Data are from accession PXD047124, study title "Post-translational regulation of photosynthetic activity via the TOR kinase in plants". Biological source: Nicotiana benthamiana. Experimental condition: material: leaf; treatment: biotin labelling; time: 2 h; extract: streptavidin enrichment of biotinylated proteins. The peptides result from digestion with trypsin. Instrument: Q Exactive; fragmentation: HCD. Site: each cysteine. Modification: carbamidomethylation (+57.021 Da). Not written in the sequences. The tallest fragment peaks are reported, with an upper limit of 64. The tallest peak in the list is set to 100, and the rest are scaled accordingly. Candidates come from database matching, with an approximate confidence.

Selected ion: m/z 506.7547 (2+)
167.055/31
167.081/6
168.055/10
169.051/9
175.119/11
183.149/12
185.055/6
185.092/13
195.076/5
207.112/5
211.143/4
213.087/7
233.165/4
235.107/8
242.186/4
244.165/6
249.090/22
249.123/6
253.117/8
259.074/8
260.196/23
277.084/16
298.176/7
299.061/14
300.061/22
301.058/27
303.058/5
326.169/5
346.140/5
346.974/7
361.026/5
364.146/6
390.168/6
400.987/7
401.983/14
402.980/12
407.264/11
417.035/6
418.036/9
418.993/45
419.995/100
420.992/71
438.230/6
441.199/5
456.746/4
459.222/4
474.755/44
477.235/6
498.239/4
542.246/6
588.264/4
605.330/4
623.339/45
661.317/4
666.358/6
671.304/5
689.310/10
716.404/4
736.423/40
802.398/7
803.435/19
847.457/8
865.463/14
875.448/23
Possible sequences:
#1 M(ox)ELDTFLK 99%
Mods: oxidation on M1; Formula: C45H73N9O15S; Calculated monoisotopic mass: 1011.4947 Da; Mass error: +0.2 ppm; Explained intensity: 34%; Backbone bonds with an ion: 5 of 7; Precursor neutral mass: 1011.495 Da; Residues the ladder does not order: D4-T5, L7-K8
Ion assignments:
167.055/31 none
167.081/6 none
168.055/10 none
169.051/9 none
175.119/11 none
183.149/12 none
185.055/6 none
185.092/13 none
195.076/5 none
207.112/5 none
211.143/4 none
213.087/7 b(2)-CH4SO
233.165/4 none
235.107/8 none
242.186/4 y(2)-H2O
244.165/6 none
249.090/22 a(2)
249.123/6 none
253.117/8 none
259.074/8 b(2)-H2O
260.196/23 y(2)
277.084/16 b(2)
298.176/7 none
299.061/14 none
300.061/22 none
301.058/27 none
303.058/5 none
326.169/5 b(3)-CH4SO
346.140/5 none
346.974/7 none
361.026/5 none
364.146/6 none
390.168/6 b(3)
400.987/7 none
401.983/14 none
402.980/12 none
407.264/11 y(3)
417.035/6 none
418.036/9 none
418.993/45 none
419.995/100 none
420.992/71 none
438.230/6 none
441.199/5 b(4)-CH4SO
456.746/4 none
459.222/4 none
474.755/44 parent-CH4SO^2
477.235/6 internal-LDTF
498.239/4 parent-NH3^2
542.246/6 b(5)-CH4SO
588.264/4 none
605.330/4 y(5)-H2O
623.339/45 y(5)
661.317/4 none
666.358/6 none
671.304/5 none
689.310/10 b(6)-CH4SO
716.404/4 none
736.423/40 y(6)
802.398/7 b(7)-CH4SO
803.435/19 none
847.457/8 y(7)-H2O
865.463/14 y(7)
875.448/23 none